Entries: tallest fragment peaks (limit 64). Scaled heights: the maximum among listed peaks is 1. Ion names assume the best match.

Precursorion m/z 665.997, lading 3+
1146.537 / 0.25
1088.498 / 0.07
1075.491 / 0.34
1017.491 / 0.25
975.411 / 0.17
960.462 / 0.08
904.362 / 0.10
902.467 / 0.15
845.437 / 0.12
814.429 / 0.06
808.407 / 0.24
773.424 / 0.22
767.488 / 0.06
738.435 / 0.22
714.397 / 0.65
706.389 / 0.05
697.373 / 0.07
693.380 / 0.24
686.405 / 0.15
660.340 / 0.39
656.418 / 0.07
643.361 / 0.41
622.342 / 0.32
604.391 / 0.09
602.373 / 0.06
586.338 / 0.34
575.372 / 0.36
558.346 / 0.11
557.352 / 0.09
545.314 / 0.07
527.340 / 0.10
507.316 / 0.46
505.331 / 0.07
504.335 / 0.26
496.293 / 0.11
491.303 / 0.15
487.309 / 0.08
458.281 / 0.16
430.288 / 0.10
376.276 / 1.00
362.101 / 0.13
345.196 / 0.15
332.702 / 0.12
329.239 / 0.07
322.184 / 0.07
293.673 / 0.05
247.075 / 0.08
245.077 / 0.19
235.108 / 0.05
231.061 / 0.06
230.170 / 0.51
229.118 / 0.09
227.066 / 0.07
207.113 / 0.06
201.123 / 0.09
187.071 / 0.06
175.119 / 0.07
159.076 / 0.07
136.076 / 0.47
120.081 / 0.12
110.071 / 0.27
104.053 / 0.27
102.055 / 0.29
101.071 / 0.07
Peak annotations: 376.276 -> y1+, 507.316 -> y2+, 622.342 -> y3+, 693.380 -> y4+, 808.407 -> y5+, 345.196 -> b1+, 458.281 -> b2+, 586.338 -> b3+, 643.361 -> b4+, 714.397 -> b5+, 845.437 -> b6+, 960.462 -> b7+, 1075.491 -> b8+, 697.373 -> b5-NH3+, 430.288 -> a2+, 558.346 -> a3+, 686.405 -> a5+, 159.076 -> int(DA-CO), 187.071 -> int(DA), 201.123 -> int(DL-CO), 229.118 -> int(DL), 231.061 -> int(DD), 247.075 -> int(MD), 362.101 -> int(MDD), 101.071 -> Imm-Q, 104.053 -> Imm-M, 230.170 -> intact tag
Call: (tmt)-DLQGAMDDLDADMK(tmt) (confident)
Monoisotopic mass: 1994.9695 Da
Explained intensity: 54%
Backbone bonds with an ion: 13 of 13
Protein: Utrophin (UTRN, P46939)
Residues: 2695-2708
Stretches of unproven order: none
Probable co-eluting peptide: (tmt)-SIDDLEDELYAQK(tmt) (3+), giving 504.335 -> y2+, 545.314 -> b3+, 575.372 -> y3+, 660.340 -> b4+, 738.435 -> y4+, 773.424 -> b5+, 902.467 -> b6+, 1017.491 -> b7+, 1146.537 -> b8+

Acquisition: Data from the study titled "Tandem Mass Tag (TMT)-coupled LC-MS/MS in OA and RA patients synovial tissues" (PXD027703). The analysed material came from Homo sapiens. Conditions of this sample: run type: fraction series; material: synovial tissue; mixed groups: rheumatoid arthritis pools and osteoarthritis pools; extract: high pH reversed-phase peptide fraction. Digestion protease: trypsin. Which instrument and fragmentation? Q Exactive and HCD.